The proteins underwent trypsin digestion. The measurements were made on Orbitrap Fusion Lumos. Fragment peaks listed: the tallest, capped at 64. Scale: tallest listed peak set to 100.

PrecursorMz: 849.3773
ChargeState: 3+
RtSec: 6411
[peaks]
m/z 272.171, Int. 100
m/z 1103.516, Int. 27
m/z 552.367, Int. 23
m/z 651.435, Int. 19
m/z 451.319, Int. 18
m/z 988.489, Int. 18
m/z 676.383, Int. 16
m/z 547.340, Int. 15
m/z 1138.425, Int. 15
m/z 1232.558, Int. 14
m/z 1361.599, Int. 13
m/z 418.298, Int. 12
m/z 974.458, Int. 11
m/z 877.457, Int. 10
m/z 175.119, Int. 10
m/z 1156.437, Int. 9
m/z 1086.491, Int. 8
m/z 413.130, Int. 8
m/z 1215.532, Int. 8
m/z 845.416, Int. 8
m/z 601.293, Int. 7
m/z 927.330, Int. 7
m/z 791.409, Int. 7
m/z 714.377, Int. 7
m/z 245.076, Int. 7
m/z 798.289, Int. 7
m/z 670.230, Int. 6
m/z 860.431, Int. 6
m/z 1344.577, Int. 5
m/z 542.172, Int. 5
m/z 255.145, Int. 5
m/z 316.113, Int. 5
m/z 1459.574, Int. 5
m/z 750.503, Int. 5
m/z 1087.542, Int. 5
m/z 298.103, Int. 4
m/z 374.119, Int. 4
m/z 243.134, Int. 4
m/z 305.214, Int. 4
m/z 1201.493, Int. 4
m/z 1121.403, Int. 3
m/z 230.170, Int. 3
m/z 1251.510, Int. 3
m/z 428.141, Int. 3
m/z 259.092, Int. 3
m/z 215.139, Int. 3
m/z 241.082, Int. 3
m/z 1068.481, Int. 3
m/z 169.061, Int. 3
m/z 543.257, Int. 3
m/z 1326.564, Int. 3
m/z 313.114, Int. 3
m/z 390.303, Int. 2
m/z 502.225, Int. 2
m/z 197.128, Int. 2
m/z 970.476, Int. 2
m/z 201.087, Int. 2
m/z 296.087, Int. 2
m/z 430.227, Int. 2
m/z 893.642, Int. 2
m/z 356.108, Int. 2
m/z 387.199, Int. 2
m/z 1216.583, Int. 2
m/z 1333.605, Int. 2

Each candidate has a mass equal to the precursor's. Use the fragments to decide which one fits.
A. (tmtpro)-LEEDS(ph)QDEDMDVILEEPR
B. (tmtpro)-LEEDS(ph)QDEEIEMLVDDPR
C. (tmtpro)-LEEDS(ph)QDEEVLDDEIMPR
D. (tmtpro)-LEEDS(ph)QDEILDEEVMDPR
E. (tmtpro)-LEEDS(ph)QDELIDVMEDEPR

The answer is B.

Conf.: 99%
Explained peaks: 175.119 = y1 | 215.139 = int EI-CO | 241.082 = int EE-H2O | 243.134 = int EI | 245.076 = int ED | 255.145 = y2-NH3 | 259.092 = int EE | 272.171 = y2 | 305.214 = whole tag | 356.108 = int EED-H2O | 374.119 = int EED | 387.199 = y3 | 390.303 = a1 | 418.298 = b1 | 502.225 = y4 | 547.340 = b2 | 601.293 = y5 | 676.383 = b3 | 714.377 = y6 | 791.409 = b4 | 845.416 = y7 | 860.431 = b5-H3PO4 | 974.458 = y8 | 988.489 = b6-H3PO4 | 1087.542 = y9 | 1103.516 = b7-H3PO4 | 1201.493 = b7 | 1216.583 = y10 | 1232.558 = b8-H3PO4 | 1361.599 = b9-H3PO4 | 1459.574 = b9